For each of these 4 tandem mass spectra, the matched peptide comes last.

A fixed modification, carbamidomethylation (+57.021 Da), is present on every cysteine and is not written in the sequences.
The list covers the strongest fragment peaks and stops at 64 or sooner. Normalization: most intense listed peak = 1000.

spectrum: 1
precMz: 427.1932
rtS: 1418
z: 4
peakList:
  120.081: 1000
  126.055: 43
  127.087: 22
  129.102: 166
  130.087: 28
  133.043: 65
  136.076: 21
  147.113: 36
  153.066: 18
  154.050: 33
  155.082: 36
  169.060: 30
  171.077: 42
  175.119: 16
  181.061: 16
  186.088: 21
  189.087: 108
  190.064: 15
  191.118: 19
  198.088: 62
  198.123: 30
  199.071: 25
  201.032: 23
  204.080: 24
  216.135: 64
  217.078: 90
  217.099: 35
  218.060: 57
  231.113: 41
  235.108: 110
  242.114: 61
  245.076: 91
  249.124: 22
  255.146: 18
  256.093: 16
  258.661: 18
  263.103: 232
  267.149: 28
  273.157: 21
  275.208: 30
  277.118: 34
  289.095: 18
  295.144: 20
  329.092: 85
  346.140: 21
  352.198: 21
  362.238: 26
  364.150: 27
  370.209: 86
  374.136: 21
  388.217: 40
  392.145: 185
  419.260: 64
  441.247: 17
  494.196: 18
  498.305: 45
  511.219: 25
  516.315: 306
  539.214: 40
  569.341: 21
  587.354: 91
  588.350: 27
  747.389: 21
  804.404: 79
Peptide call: FDEFFSEGCAPGSKK
Conf.: very strong
Other contenders: none
Calculated mass: 1704.7454 Da
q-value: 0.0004
Marked peaks: 147.113 y1+; 275.208 y2+; 362.238 y3+; 419.260 y4+; 516.315 y5+; 258.661 y5++; 587.354 y6+; 747.389 y7+; 804.404 y8+; 263.103 b2+; 392.145 b3+; 539.214 b4+; 129.102 y1-H2O+; 130.087 y1-NH3+; 498.305 y5-H2O+; 569.341 y6-H2O+; 374.136 b3-H2O+; 235.108 a2+; 364.150 a3+; 511.219 a4+; 127.087 PG-CO internal; 155.082 PG internal; 190.064 GC-CO internal; 198.123 SK-H2O internal; 216.135 SK internal; 218.060 GC internal; 242.114 PGS internal; 245.076 DE internal; 249.124 EF-CO internal; 255.146 GSK-H2O internal; 267.149 FF-CO internal; 273.157 GSK internal; 277.118 EF internal; 289.095 GCA internal; 295.144 FF internal; 370.209 PGSK internal; 120.081 imm F; 133.043 imm C(cam)

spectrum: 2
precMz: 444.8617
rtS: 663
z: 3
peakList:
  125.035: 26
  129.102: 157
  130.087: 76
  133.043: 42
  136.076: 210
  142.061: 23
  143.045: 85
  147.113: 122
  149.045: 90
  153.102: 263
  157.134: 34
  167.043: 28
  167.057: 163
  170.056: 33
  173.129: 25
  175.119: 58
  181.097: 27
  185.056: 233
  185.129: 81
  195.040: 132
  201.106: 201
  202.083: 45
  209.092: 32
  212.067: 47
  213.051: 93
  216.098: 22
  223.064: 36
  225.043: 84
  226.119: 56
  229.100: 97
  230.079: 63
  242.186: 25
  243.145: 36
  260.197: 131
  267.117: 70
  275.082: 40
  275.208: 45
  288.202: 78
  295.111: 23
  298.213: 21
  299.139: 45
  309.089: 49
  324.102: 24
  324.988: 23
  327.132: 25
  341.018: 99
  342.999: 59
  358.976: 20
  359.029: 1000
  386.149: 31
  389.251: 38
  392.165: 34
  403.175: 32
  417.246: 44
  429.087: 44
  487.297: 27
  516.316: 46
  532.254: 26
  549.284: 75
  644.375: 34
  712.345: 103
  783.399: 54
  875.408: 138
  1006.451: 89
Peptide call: DNPMYYCNKK
Conf.: very strong
Other contenders: none
Calculated mass: 1331.5638 Da
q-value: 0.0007
Marked peaks: 147.113 y1+; 275.208 y2+; 389.251 y3+; 549.284 y4+; 712.345 y5+; 875.408 y6+; 1006.451 y7+; 230.079 b2+; 327.132 b3+; 129.102 y1-H2O+; 130.087 y1-NH3+; 532.254 y4-NH3+; 212.067 b2-H2O+; 213.051 b2-NH3+; 202.083 a2+; 299.139 a3+; 392.165 PMY internal; 403.175 CNK internal; 133.043 imm C(cam); 136.076 imm Y

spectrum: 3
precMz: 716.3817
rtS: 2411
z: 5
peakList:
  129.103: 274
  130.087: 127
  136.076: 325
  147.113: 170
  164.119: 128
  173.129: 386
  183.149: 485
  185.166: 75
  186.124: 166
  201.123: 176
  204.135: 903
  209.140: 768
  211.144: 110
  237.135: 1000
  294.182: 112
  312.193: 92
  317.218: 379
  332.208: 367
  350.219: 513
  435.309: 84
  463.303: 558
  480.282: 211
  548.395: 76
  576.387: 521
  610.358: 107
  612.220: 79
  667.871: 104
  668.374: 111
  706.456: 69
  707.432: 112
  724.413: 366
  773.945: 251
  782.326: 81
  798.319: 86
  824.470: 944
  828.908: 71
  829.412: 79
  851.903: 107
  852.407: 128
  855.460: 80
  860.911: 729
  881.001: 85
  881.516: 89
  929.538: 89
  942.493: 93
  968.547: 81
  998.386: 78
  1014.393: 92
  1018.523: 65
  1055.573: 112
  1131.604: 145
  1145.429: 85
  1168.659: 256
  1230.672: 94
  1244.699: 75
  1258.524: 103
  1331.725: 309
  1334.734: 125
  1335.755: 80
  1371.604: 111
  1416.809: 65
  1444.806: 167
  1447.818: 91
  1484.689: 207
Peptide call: HVIILMTDGLHNM[+15.9949]GGDPITVIDEIRDLLYIGK
Conf.: strong
Other contenders: none
Calculated mass: 3576.8684 Da
Marked peaks: 147.113 y1+; 204.135 y2+; 317.218 y3+; 480.282 y4+; 706.456 y6+; 610.358 y10++; 1334.734 y11+; 667.871 y11++; 1447.818 y12+; 724.413 y12++; 773.945 y13++; 824.470 y14++; 929.538 y16++; 237.135 b2+; 350.219 b3+; 463.303 b4+; 576.387 b5+; 707.432 b6+; 1230.672 b11+; 860.911 b16++; 129.103 y1-H2O+; 130.087 y1-NH3+; 186.124 y2-H2O+; 332.208 b3-H2O+; 851.903 b16-H2O++; 852.407 b16-NH3++; 209.140 a2+; 435.309 a4+; 548.395 a5+; 173.129 TV-CO internal; 183.149 PI-CO internal; 201.123 TV internal; 211.144 PI internal; 294.182 PIT-H2O internal; 312.193 PIT internal; 136.076 imm Y; 668.374 y11++ iso1

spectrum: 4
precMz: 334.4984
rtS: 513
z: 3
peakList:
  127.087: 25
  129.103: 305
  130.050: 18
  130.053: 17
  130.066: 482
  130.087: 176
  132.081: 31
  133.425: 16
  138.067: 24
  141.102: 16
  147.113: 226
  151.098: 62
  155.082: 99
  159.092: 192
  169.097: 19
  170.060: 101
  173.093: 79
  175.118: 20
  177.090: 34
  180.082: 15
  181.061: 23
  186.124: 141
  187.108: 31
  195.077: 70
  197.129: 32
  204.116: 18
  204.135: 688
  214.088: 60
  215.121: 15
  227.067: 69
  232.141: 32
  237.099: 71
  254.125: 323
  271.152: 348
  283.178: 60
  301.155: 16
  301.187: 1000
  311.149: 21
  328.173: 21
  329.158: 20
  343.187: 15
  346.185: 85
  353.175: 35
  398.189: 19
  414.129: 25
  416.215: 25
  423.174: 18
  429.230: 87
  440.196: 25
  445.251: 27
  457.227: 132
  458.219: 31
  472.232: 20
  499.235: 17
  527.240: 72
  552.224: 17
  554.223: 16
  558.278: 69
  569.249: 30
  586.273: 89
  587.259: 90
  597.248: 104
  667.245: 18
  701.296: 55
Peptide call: NRWEDPGK
Conf.: very strong
Other contenders: none
Calculated mass: 1000.4726 Da
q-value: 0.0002
Marked peaks: 147.113 y1+; 204.135 y2+; 301.187 y3+; 151.098 y3++; 416.215 y4+; 271.152 b2+; 457.227 b3+; 586.273 b4+; 701.296 b5+; 129.103 y1-H2O+; 130.087 y1-NH3+; 186.124 y2-H2O+; 187.108 y2-NH3+; 283.178 y3-H2O+; 254.125 b2-NH3+; 569.249 b4-NH3+; 558.278 a4+; 127.087 PG-CO internal; 155.082 PG internal; 343.187 RW internal; 472.232 RWE internal; 587.259 RWED internal; 159.092 imm W

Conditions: The origin of the sample is Homo sapiens. Proteins were digested with trypsin. The fragmentation method was HCD, and the measurements were made on Q Exactive HF.